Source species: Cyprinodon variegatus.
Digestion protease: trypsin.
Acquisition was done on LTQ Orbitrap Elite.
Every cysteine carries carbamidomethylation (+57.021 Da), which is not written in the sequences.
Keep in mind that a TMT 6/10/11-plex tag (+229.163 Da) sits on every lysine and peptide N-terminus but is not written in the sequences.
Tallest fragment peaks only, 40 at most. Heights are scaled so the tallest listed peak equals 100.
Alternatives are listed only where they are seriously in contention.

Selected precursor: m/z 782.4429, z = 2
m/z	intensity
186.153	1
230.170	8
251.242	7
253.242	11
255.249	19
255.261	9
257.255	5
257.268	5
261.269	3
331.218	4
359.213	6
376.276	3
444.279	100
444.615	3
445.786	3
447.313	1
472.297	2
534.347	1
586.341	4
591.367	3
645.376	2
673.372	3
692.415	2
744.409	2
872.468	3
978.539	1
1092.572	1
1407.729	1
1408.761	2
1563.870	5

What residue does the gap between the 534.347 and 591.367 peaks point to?
Subtraction gives 57.020, which matches the residue mass of glycine (G) (57.021).

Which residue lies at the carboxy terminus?
Residue: lysine (K).

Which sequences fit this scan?
ELNSAQTGSAK
Match confidence: 0.99
Next best: -

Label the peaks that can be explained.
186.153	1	?
230.170	8	cleaved tag
251.242	7	?
253.242	11	?
255.249	19	?
255.261	9	?
257.255	5	?
257.268	5	?
261.269	3	?
331.218	4	a1+
359.213	6	b1+
376.276	3	y1+
444.279	100	?
444.615	3	?
445.786	3	?
447.313	1	y2+
472.297	2	b2+
534.347	1	y3+
586.341	4	b3+
591.367	3	y4+
645.376	2	a4+
673.372	3	b4+
692.415	2	y5+
744.409	2	b5+
872.468	3	b6+
978.539	1	y8+
1092.572	1	?
1407.729	1	?
1408.761	2	?
1563.870	5	precursor+

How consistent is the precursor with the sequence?
+2.7 ppm, based on a calculated m/z of 782.4408.

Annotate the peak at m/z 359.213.
The peak at m/z 359.213 is the ion b1+, which here means the first residue (E), charge 1+.